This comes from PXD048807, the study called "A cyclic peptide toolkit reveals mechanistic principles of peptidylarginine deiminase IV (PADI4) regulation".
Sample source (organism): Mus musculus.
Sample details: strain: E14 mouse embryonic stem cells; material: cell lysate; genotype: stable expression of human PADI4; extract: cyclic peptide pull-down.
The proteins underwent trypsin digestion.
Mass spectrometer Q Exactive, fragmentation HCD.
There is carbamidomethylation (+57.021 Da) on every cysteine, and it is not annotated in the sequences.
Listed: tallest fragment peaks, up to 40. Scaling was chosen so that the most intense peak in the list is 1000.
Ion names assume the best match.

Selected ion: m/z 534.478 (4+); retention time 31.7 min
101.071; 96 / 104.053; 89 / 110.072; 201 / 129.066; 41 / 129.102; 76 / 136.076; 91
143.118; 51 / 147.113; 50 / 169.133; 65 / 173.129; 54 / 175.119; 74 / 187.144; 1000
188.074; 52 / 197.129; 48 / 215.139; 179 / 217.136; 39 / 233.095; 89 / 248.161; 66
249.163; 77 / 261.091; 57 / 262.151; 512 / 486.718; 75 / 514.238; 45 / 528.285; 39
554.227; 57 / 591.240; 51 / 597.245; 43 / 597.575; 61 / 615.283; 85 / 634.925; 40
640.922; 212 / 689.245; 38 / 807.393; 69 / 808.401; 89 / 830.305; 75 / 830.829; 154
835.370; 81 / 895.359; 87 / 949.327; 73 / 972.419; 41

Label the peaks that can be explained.
175.12: y1; 262.15: y2; 514.24: y4; 615.28: y5; 835.37: y7; 972.42: y8; 486.72: y8 2+; 830.83: y13 2+; 554.23: y13 3+; 895.36: y14 2+; 597.25: y14 3+; 640.92: y15 3+; 215.14: b2; 197.13: b2-H2O; 187.14: a2; 233.10: ME-CO internal; 261.09: ME internal; 104.05: M immonium; 110.07: H immonium; 136.08: Y immonium; 597.58: y14 3+ 13C

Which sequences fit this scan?
TLMECCRPDHGYTHDSR
Confidence: confident

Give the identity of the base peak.
m/z: 187.144 | Ion: a2 | Description: the first 2 residues (TL), charge 1+, minus CO

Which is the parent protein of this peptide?
E3 ubiquitin-protein ligase TRIP12 (Trip12, G5E870), residues 1911 to 1927.